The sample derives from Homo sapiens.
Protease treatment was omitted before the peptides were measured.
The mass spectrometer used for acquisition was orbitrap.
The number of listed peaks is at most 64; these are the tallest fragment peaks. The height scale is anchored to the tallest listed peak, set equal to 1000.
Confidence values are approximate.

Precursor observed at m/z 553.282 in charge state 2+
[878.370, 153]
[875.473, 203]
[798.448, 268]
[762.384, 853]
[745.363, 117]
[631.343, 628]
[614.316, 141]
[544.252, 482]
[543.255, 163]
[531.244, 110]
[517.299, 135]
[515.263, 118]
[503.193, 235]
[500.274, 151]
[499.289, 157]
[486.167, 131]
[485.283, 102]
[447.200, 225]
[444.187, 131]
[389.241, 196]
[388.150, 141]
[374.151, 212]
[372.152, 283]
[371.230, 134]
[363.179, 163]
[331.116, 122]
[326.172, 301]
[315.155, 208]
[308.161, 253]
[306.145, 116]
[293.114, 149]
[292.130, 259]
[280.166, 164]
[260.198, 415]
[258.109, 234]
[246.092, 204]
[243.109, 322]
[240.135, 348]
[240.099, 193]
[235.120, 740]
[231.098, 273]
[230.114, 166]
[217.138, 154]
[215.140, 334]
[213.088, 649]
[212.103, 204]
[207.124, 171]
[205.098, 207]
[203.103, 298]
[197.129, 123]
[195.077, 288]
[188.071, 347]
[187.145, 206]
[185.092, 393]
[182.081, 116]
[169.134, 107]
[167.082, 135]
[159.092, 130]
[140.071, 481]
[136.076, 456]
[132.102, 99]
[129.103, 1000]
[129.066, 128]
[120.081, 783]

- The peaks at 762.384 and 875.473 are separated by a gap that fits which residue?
  The separation is 113.089, consistent with leucine or isoleucine (L/I) at residue mass 113.084.

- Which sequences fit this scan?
  ETIMNQEKL
Reliability: 99%

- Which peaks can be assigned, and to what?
  132.102 = y1; 203.103 = a2; 213.088 = b2-H2O; 231.098 = b2; 260.198 = y2; 326.172 = b3-H2O; 371.230 = y3-H2O; 372.152 = internal NQE; 374.151 = internal MNQ; 389.241 = y3; 499.289 = y4-H2O; 500.274 = y4-NH3; 503.193 = internal MNQE; 517.299 = y4; 614.316 = y5-NH3; 631.343 = y5; 745.363 = y6-NH3; 762.384 = y6; 875.473 = y7

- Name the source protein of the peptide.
  Transcription factor BTF3 (BTF3, P20290), residues 47 to 55.